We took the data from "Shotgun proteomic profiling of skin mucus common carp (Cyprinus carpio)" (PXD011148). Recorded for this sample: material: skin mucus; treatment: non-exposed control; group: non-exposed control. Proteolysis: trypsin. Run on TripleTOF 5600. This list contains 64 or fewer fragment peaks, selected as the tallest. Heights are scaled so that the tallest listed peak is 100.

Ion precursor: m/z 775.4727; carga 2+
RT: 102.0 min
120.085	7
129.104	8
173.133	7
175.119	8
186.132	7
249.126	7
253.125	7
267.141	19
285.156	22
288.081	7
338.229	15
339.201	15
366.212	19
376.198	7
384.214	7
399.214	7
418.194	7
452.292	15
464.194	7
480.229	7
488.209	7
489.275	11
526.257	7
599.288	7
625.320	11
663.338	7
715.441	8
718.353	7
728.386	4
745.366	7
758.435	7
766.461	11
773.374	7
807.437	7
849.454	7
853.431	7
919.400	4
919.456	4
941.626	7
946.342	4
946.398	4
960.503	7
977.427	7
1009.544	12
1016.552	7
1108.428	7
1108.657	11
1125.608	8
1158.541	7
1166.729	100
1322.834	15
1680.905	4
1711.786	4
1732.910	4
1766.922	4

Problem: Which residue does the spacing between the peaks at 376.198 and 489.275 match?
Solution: The two peaks differ by 113.077; this matches leucine or isoleucine (L/I), residue mass 113.084.

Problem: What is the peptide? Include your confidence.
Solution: QVGVPQILILLSGGR - 99%

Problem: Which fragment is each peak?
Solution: 175.12 -> y1; 376.20 -> y4; 489.28 -> y5; 715.44 -> y7; 941.63 -> y9; 1166.73 -> y11; 1322.83 -> y13; 285.16 -> b3; 267.14 -> b3-H2O; 366.21 -> b4-H2O; 766.46 -> p-H2O^2+; 339.20 -> int. PQI

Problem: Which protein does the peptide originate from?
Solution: Collagen alpha-3(VI) chain (col6a3, A0A9Q9WMY6), residues 2316 to 2330 (not unique: other genes encoding it, 3).

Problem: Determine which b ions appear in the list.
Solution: b3.